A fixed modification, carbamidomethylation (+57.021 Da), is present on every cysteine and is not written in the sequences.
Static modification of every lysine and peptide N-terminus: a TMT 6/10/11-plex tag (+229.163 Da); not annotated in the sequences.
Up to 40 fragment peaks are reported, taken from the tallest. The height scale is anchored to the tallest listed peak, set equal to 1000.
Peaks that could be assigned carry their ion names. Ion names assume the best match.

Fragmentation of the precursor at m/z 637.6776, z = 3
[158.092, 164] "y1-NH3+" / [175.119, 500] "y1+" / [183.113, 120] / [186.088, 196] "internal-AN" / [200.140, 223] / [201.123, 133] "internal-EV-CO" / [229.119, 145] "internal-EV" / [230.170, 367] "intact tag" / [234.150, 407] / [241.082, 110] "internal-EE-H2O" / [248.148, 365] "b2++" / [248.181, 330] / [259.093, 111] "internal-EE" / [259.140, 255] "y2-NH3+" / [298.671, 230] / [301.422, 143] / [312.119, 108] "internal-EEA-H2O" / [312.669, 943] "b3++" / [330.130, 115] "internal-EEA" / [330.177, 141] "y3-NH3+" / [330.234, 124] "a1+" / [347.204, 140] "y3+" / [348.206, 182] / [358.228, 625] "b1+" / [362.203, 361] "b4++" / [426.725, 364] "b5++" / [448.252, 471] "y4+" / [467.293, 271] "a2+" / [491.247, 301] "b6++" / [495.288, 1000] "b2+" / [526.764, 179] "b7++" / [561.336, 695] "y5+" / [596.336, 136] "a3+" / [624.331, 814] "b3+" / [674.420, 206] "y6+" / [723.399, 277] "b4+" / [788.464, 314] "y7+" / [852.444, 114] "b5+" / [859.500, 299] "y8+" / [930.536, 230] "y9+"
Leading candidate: QHEVEEAANILTATR - 0.99
Chemical formula: C78[13C]4H136N23[15N]O28
Calculated mass: 1910.0060 Da
Precursor error: +2.6 ppm
Explained intensity: 87%
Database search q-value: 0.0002
Residues whose order the peaks leave open: A13-T14

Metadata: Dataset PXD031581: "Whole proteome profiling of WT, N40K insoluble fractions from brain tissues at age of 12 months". Sample: Mus musculus. Insoluble proteome of hippocampus from 12-month-old wild-type and N40K transgenic mice (splicing-related Alzheimer's disease model) was profiled to find protein changes in insoluble fractions. Samples were TMT-multiplexed and fractionated by basic pH reverse-phase chromatography before LC-MS/MS. The sample: run type: fraction series; material: hippocampus; time: 12 months of age; extract: RIPA-insoluble fraction (8 M urea, 2% SDS); tmt mix: wild type and N40K transgenic; fraction: 36. Digestion protease: trypsin. Data were collected with HCD fragmentation on Q Exactive HF.